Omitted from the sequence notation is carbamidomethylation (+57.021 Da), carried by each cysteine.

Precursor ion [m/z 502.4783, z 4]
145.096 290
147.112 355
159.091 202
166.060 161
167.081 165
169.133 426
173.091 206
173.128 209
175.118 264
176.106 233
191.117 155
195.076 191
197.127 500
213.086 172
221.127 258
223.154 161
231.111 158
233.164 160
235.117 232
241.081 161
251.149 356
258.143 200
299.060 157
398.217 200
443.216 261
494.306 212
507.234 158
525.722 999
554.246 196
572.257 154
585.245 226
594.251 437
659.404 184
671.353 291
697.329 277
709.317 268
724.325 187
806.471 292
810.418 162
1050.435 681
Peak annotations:
y8(2+): 525.722
y8: 1050.435
y9(2+): 594.251
y5: 709.317
y1: 175.118
y3: 443.216
y9-18(2+): 585.245
internal FLH: 398.217
y4-18: 554.246
y11(2+): 724.325
a2: 213.086
b2: 241.081
y4: 572.257
Rank 1: (pyro)-QEFTAFLHPEDHEHMR, probability 0.99
Formula: C89H123N25O27S; Organism: Sparus aurata; Observed mass: 2005.884 Da; Stretches of unproven order: Q1-E2, F3-A5, F6-L7, P9-D11, H14-M15

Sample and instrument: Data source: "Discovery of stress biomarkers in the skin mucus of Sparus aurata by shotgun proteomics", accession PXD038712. The analysed material came from Sparus aurata. Proteins were subjected to digestion with trypsin. Instrument: Q Exactive.